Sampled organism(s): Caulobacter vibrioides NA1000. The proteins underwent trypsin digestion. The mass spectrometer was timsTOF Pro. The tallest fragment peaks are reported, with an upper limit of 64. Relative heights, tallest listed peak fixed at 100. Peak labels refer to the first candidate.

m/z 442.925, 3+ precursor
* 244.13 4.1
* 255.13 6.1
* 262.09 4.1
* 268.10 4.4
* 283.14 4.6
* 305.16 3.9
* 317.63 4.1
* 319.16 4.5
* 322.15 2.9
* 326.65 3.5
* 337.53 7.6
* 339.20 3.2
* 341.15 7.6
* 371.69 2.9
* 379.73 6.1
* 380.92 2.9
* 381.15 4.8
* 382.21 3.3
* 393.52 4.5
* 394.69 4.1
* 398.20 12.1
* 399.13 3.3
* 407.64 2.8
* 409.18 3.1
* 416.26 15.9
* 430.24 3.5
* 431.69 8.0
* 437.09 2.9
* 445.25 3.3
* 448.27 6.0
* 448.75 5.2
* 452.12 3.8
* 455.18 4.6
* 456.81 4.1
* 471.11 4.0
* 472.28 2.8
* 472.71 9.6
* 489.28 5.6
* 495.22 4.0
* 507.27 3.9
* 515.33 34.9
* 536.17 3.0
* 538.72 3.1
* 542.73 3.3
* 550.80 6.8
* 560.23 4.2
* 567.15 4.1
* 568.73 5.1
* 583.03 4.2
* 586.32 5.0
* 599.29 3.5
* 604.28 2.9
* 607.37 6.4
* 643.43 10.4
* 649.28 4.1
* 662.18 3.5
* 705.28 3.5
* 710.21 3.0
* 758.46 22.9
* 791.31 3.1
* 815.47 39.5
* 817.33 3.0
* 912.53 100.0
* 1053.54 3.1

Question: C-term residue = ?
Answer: It is arginine (R).

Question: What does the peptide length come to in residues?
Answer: 12 residues in total.

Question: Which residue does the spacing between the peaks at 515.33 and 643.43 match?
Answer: The observed gap, 128.10, agrees with the residue mass of lysine (K), 128.09.

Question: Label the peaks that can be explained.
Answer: y3 +QIR = 416.26, y4 +V = 515.33, y5 +K = 643.43, y6 +D = 758.46, y6^2 = 379.73, y7 +G = 815.47, y8 +P = 912.53, y10^2 +GM = 550.80, b8-NH3^2 = 398.20, DK internal = 244.13

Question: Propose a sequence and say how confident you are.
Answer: LIGMPGDKVQIR (confidence 99%)

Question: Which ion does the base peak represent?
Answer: m/z 912.53 = y8; the last 8 residues (PGDKVQIR), charge 1+.

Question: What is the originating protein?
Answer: Signal peptidase I (CCNA_01629, A0A0H3C8K1), residues 114 to 125.

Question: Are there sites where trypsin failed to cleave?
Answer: The sequence shows 1: after K8.

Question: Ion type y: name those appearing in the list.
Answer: y3, y4, y5, y6, y7, y8 and y10.